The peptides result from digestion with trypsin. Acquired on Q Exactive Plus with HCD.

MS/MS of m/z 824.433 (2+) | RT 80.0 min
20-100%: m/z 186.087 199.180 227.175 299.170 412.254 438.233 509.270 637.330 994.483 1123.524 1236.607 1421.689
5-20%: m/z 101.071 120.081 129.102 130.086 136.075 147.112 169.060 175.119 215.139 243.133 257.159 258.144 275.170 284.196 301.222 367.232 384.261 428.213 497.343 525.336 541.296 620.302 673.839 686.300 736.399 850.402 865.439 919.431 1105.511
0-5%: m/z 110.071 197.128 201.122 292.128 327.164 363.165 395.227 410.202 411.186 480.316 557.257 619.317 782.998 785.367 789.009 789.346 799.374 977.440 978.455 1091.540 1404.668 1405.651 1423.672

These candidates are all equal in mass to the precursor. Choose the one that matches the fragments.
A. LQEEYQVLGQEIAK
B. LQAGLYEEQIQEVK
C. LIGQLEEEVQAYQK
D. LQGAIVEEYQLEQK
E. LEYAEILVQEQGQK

C, LIGQLEEEVQAYQK.

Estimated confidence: confident, 99%
Fragment assignments: {"101.071": "imm. Q", "129.102": "y1-H2O", "130.086": "y1-NH3", "136.075": "imm. Y", "147.112": "y1", "186.087": "GQ internal", "199.180": "a2", "215.139": "LE-CO internal", "227.175": "b2", "243.133": "LE internal", "257.159": "y2-H2O", "258.144": "y2-NH3", "275.170": "y2", "284.196": "b3", "292.128": "YQ internal", "299.170": "IGQ internal", "363.165": "QAY internal", "384.261": "a4", "395.227": "b4-NH3", "412.254": "b4", "428.213": "GQLE internal", "438.233": "y3", "497.343": "a5", "509.270": "y4", "525.336": "b5", "620.302": "y5-NH3", "637.330": "y5", "736.399": "y6", "865.439": "y7", "994.483": "y8", "1105.511": "y9-H2O", "1123.524": "y9", "1236.607": "y10", "1404.668": "y12-NH3", "1421.689": "y12"}